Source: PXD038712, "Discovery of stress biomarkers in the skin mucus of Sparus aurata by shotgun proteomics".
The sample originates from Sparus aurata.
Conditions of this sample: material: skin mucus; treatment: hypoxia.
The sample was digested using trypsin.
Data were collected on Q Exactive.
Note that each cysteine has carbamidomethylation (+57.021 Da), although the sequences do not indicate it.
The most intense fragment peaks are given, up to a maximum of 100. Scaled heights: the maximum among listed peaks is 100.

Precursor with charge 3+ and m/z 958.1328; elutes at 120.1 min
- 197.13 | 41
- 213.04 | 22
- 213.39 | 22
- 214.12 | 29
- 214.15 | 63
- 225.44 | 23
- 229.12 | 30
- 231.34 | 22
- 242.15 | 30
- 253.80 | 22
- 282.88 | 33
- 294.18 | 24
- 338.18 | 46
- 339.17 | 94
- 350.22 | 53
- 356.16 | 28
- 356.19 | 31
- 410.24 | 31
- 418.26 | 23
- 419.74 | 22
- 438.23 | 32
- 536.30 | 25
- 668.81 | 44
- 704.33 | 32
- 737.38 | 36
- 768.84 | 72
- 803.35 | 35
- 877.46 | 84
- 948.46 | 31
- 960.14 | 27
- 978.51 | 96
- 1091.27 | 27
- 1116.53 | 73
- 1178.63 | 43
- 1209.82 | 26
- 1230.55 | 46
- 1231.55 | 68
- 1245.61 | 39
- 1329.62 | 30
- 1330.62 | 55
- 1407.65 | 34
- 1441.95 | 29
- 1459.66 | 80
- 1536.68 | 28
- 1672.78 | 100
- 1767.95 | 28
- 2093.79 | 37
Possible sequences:
- VLHMDRNSYYGAESASITPLEDLYK (confidence 0.90)
Modifications: none
Calculated mass: 2871.3749 Da
Bond coverage: 9 of 24
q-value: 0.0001
Protein: Rab GDP dissociation inhibitor (GDI2, A0A671WL85)
Location: 27-51
Organism: Sparus aurata
Order not shown by the fragments: V1-L2, M4-Y9, Y10-G11, S14-A15, S16-I17, P19-K25
Ion assignments: 350.22 -> b3; 668.81 -> b11++; 704.33 -> b12++; 768.84 -> b13++; 803.35 -> b14-H2O++; 877.46 -> y7; 978.51 -> y8; 1116.53 -> b9; 1178.63 -> y10; 1330.62 -> y23++; 1407.65 -> b12; 1536.68 -> b13